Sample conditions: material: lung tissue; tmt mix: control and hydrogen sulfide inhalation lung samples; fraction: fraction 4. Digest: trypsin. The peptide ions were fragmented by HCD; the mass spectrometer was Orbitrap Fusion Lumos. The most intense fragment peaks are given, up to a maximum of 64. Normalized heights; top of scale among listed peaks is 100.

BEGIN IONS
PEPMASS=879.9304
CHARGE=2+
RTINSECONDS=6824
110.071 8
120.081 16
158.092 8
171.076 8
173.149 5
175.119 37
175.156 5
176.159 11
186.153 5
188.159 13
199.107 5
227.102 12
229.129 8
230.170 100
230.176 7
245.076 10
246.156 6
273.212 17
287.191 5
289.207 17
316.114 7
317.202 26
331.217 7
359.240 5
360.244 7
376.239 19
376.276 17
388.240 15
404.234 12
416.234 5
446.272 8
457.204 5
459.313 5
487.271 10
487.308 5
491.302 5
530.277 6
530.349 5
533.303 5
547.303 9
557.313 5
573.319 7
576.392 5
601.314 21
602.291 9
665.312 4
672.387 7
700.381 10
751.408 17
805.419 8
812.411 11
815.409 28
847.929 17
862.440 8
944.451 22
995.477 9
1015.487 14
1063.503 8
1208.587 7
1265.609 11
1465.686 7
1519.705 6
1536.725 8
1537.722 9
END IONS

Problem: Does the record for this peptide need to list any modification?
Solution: Yes, the following: a TMT 6/10/11-plex tag on the N-terminus and oxidation on M3.

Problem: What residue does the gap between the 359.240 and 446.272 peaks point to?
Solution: For a gap of 87.032, the match is serine (S), with residue mass 87.032.

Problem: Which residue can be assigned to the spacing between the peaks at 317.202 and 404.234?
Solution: Subtraction gives 87.032, which matches the residue mass of serine (S) (87.032).

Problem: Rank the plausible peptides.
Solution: [+229.1629]-SSM[+15.9949]NVDEAFSSLAR (confident)

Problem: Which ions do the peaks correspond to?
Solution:
| m/z | ion |
|---|---|
| 175.119 | y1 +R |
| 246.156 | y2 +A |
| 359.240 | y3 +L |
| 446.272 | y4 +S |
| 533.303 | y5 +S |
| 751.408 | y7 +AF |
| 995.477 | y9 +DE |
| 1208.587 | y11 +NV |
| 317.202 | b1 +[+229.1629]-S |
| 404.234 | b2 +S |
| 665.312 | b4 +M[+15.9949]N |
| 158.092 | y1-NH3 |
| 229.129 | y2-NH3 |
| 862.440 | y8-H2O |
| 487.271 | b3-CH4SO |
| 601.314 | b4-CH4SO |
| 700.381 | b5-CH4SO |
| 815.409 | b6-CH4SO |
| 944.451 | b7-CH4SO |
| 1015.487 | b8-CH4SO |
| 289.207 | a1 |
| 376.239 | a2 |
| 847.929 | p-CH4SO 2+ |
| 316.114 | DEA internal |
| 120.081 | Imm-F |
| 230.170 | whole tag |

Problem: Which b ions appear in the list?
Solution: b1, b2 and b4.

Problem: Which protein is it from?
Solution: Ras-related protein Rab-13 (RAB13, A0A4X1VZW5), residues 154 to 167.

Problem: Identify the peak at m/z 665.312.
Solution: The identity of the m/z 665.312 peak is b4: the first 4 residues (SSMN), charge 1+.

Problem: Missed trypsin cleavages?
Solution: Zero missed sites.